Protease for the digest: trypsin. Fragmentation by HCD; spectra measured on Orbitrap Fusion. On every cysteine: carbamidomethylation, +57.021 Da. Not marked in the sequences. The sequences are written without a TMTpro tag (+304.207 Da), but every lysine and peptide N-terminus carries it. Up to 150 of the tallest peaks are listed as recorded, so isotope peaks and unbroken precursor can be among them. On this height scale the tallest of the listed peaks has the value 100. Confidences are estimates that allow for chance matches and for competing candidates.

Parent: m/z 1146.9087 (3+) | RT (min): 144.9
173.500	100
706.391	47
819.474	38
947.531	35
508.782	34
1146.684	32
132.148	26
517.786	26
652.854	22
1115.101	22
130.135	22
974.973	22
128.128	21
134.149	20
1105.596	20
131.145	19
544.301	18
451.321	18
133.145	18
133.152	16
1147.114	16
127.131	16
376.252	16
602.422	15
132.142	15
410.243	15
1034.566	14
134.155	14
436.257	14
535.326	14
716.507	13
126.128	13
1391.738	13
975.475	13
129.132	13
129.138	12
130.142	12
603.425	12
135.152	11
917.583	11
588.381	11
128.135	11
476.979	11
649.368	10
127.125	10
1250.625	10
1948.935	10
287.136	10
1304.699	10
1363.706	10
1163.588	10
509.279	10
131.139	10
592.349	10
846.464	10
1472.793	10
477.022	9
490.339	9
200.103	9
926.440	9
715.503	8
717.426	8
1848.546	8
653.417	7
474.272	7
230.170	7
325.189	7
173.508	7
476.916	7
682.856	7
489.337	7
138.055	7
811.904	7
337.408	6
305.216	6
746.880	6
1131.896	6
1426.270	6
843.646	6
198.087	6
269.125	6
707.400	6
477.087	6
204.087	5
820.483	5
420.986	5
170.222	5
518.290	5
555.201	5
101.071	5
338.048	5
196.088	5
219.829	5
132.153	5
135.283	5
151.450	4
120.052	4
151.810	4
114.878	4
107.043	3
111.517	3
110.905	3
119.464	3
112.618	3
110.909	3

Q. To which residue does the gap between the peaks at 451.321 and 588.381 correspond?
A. Observed difference: 137.060. Matching residue: histidine (H). Residue mass: 137.059.

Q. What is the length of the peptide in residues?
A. 27 residues in total.

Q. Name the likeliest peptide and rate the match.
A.
1) MVGGGLQSAQASVPTEEELSSTEEEHK, 99%

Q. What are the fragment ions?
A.
m/z 101.071: immonium Q
m/z 126.128: tag reporter
m/z 127.125: tag reporter
m/z 127.131: tag reporter
m/z 128.128: tag reporter
m/z 128.135: tag reporter
m/z 129.132: tag reporter
m/z 129.138: tag reporter
m/z 130.135: tag reporter
m/z 130.142: tag reporter
m/z 131.139: tag reporter
m/z 131.145: tag reporter
m/z 132.142: tag reporter
m/z 132.148: tag reporter
m/z 132.153: tag reporter
m/z 133.145: tag reporter
m/z 133.152: tag reporter
m/z 134.149: tag reporter
m/z 134.155: tag reporter
m/z 135.152: tag reporter
m/z 269.125: int QSA-18
m/z 287.136: int QSA
m/z 305.216: intact tag
m/z 436.257: b1
m/z 451.321: y1
m/z 535.326: b2
m/z 588.381: y2
m/z 592.349: b3
m/z 649.368: b4
m/z 706.391: b5
m/z 707.400: b5 isotope
m/z 717.426: y3
m/z 746.880: y10^2
m/z 819.474: b6
m/z 820.483: b6 isotope
m/z 846.464: y4
m/z 926.440: y13^2
m/z 947.531: b7
m/z 974.973: y14^2
m/z 975.475: y14^2 isotope
m/z 1034.566: b8
m/z 1105.596: b9
m/z 1163.588: y7
m/z 1250.625: y8
m/z 1304.699: b11
m/z 1363.706: y9
m/z 1391.738: b12
m/z 1472.793: b13-18
m/z 1948.935: y14